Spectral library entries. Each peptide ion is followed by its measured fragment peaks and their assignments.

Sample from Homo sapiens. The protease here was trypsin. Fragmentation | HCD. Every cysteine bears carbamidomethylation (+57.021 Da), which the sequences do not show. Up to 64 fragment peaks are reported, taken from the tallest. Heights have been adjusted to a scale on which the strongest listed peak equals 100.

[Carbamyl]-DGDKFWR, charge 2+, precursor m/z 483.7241
129.102 Th / 100
508.266 Th / 73 <y3>
175.119 Th / 42 <y1>
361.197 Th / 38 <y2>
84.081 Th / 36 <K-NH3 immonium>
404.708 Th / 26 <y6^2>
86.097 Th / 24
147.113 Th / 21
636.361 Th / 20 <y4>
88.040 Th / 17 <D immonium>
120.081 Th / 17 <F immonium>
462.220 Th / 16
318.684 Th / 15 <y4^2>
131.045 Th / 14 <a1>
226.118 Th / 14
173.055 Th / 13 <internal GD>
159.040 Th / 13 <b1>
310.170 Th / 13 <y4-NH3^2>
70.066 Th / 11
72.081 Th / 9
453.708 Th / 8
145.060 Th / 8 <internal GD-CO>
453.211 Th / 8
130.086 Th / 8
158.092 Th / 7 <y1-NH3>
68.209 Th / 7
127.050 Th / 6
136.075 Th / 6
267.148 Th / 6
344.171 Th / 6 <y2-NH3>
395.703 Th / 6 <y6-H2O^2>
376.196 Th / 5 <y5^2>
751.385 Th / 5 <y5>
112.087 Th / 5 <R-NH3 immonium>
244.129 Th / 5 <internal DK>
260.197 Th / 5
110.071 Th / 4
177.102 Th / 4
283.139 Th / 4
808.412 Th / 4 <y6>
70.029 Th / 4
475.207 Th / 4 <prec-NH3^2>
68.213 Th / 4
391.199 Th / 4 <internal DKF>
159.091 Th / 3 <W immonium>
130.065 Th / 3
334.154 Th / 3 <internal FW>
101.071 Th / 3
175.086 Th / 3
116.071 Th / 3
288.082 Th / 3
209.092 Th / 3
491.239 Th / 3 <y3-NH3>
84.045 Th / 3
474.718 Th / 3 <prec-H2O^2>
448.219 Th / 3 <internal GDKF>
190.118 Th / 3
306.161 Th / 3 <internal FW-CO>
466.210 Th / 3
365.195 Th / 3
102.055 Th / 3
216.061 Th / 3 <b2>
619.331 Th / 2 <y4-NH3>
563.244 Th / 2
Reliability: firm, 99%

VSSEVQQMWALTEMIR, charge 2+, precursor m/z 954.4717
1019.537 Th / 100 <y8>
1150.584 Th / 94 <y9>
833.454 Th / 72 <y7>
1406.707 Th / 54 <y11>
762.421 Th / 49 <y6>
1278.645 Th / 44 <y10>
649.342 Th / 40 <y5>
403.182 Th / 40 <b4>
1020.553 Th / 32
1407.671 Th / 23
385.174 Th / 22 <b4-H2O>
548.286 Th / 19 <y4>
419.245 Th / 17 <y3>
686.342 Th / 17
1408.723 Th / 17
916.013 Th / 16
1389.697 Th / 16
1261.591 Th / 16 <y10-NH3>
509.989 Th / 15
1067.924 Th / 14
502.259 Th / 14 <b5>
474.251 Th / 13
1803.280 Th / 13
815.048 Th / 13
175.120 Th / 13 <y1>
484.474 Th / 12
217.082 Th / 11 <internal SE>
286.102 Th / 11
259.796 Th / 11
304.115 Th / 10 <internal SSE>
274.121 Th / 10
357.178 Th / 10 <internal EVQ>
227.177 Th / 9
288.063 Th / 9
204.660 Th / 9
228.875 Th / 8
166.238 Th / 8
163.921 Th / 7
120.082 Th / 7
115.088 Th / 7
Reliability: firm, 99%

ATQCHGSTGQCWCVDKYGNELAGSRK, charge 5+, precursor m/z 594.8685
518.305 Th / 100 <y5>
447.267 Th / 47 <y4>
798.894 Th / 35 <y14^2>
631.389 Th / 25 <y6>
390.208 Th / 21
931.497 Th / 19 <y9>
1094.559 Th / 17 <y10>
718.878 Th / 17 <y13^2>
891.933 Th / 15 <y15^2>
669.345 Th / 14 <y12^2>
319.122 Th / 14 <internal CW-CO>
347.117 Th / 12 <internal CW>
611.831 Th / 11 <y11^2>
232.111 Th / 10 <internal CV-CO>
259.656 Th / 10 <y5^2>
1028.420 Th / 10 <b10>
319.172 Th / 9
728.275 Th / 8
790.383 Th / 8 <y14-NH3^2>
856.334 Th / 8
971.948 Th / 7 <y16^2>
839.310 Th / 7
244.129 Th / 7 <internal DK>
966.396 Th / 7
707.299 Th / 7
357.068 Th / 6
760.431 Th / 6 <y7>
957.380 Th / 6
316.198 Th / 5 <y6^2>
847.483 Th / 5
226.119 Th / 5
1337.681 Th / 5 <y12>
375.133 Th / 5 <internal CVD>
806.366 Th / 5
734.846 Th / 5
547.783 Th / 4 <y10^2>
514.714 Th / 4 <b10^2>
900.361 Th / 4 <b9>
501.278 Th / 4 <y5-NH3>
837.356 Th / 4
505.709 Th / 4 <b10-H2O^2>
671.255 Th / 4
874.479 Th / 4 <y8>
838.330 Th / 4
742.294 Th / 4 <b7>
1188.448 Th / 4 <b11>
585.724 Th / 4 <b11-H2O^2>
660.837 Th / 4 <y12-NH3^2>
1016.366 Th / 4
789.891 Th / 4 <y14-H2O^2>
883.429 Th / 4
459.199 Th / 4
648.297 Th / 4 <y16^3>
503.294 Th / 4
260.106 Th / 4 <internal CV>
1117.414 Th / 4
710.378 Th / 4
1222.660 Th / 3 <y11>
999.344 Th / 3
679.304 Th / 3
428.671 Th / 3
372.198 Th / 3 <internal AGSR>
355.069 Th / 3
1011.399 Th / 3 <b10-NH3>
Reliability: firm, 99%

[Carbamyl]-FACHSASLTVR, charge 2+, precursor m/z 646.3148
733.421 Th / 100 <y7>
624.812 Th / 81
870.482 Th / 69 <y8>
603.372 Th / 66
629.352 Th / 49
435.744 Th / 36 <y8^2>
387.188 Th / 35
515.759 Th / 35 <y9^2>
260.197 Th / 33
369.177 Th / 30
110.072 Th / 29 <H immonium>
551.277 Th / 23 <y10^2>
133.043 Th / 23 <C(cam) immonium>
1030.511 Th / 22 <y9>
175.119 Th / 20 <y1>
575.352 Th / 19 <y5>
191.082 Th / 18 <b1>
490.289 Th / 14
638.305 Th / 14 <prec-NH3^2 isotope>
637.802 Th / 13 <prec-NH3^2>
506.752 Th / 12 <y9-H2O^2>
163.087 Th / 12 <a1>
298.096 Th / 12 <internal CH>
615.805 Th / 11
120.081 Th / 11 <F immonium>
379.144 Th / 10
426.739 Th / 10 <y8-H2O^2>
262.119 Th / 9 <b2>
147.113 Th / 9
240.135 Th / 9
258.145 Th / 8
129.103 Th / 8
279.146 Th / 8
488.207 Th / 8
375.236 Th / 7 <y3>
344.182 Th / 7
546.777 Th / 6
326.172 Th / 6
389.241 Th / 6
715.408 Th / 6 <y7-H2O>
559.210 Th / 6 <b4>
500.271 Th / 6
371.230 Th / 5
585.357 Th / 5
852.464 Th / 4 <y8-H2O>
270.102 Th / 4 <internal CH-CO>
219.113 Th / 4
542.270 Th / 4 <y10-H2O^2>
603.231 Th / 4
369.135 Th / 3 <internal ACH>
488.319 Th / 3 <y4>
370.166 Th / 3
242.187 Th / 3
225.099 Th / 3 <internal HS>
274.187 Th / 3 <y2>
1000.439 Th / 3 <b9-H2O>
533.762 Th / 3
352.152 Th / 2
637.305 Th / 2 <prec-H2O^2>
157.098 Th / 2
611.345 Th / 2
281.071 Th / 2
1013.504 Th / 2
516.195 Th / 2
Reliability: firm, 99%